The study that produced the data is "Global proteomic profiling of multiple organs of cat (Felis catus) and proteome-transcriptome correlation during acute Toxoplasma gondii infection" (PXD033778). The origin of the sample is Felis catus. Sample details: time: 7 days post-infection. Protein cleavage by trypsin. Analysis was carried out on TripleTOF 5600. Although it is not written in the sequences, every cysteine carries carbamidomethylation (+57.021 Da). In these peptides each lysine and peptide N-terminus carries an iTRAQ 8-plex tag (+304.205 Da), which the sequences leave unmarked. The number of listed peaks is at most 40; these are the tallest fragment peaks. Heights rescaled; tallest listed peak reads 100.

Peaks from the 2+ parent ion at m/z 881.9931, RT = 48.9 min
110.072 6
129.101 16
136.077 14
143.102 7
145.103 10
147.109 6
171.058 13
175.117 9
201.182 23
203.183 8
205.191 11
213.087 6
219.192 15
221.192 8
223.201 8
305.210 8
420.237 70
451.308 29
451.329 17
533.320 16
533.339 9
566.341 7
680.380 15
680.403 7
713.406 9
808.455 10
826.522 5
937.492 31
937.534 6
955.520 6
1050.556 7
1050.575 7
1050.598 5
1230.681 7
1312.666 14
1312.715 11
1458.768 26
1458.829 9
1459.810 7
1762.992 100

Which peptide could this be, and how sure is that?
{"DIFQEIFDK": "very high"}

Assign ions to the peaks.
whole tag (305.210); b1 (420.237); b2 (533.320); y2 (566.341); b3 (680.403); y3 (713.406); b4 (808.455); b5 (937.492); y5-H2O (937.534); b6 (1050.575); y7 (1230.681); b8 (1312.666)

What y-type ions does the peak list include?
y2, y3 and y7.

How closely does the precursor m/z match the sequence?
Calculated m/z 881.9954 implies an error of -2.6 ppm.

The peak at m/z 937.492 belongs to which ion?
Peak m/z 937.492 -> b5: the first 5 residues (DIFQE), charge 1+.

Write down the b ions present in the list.
b1, b2, b3, b4, b5, b6 and b8.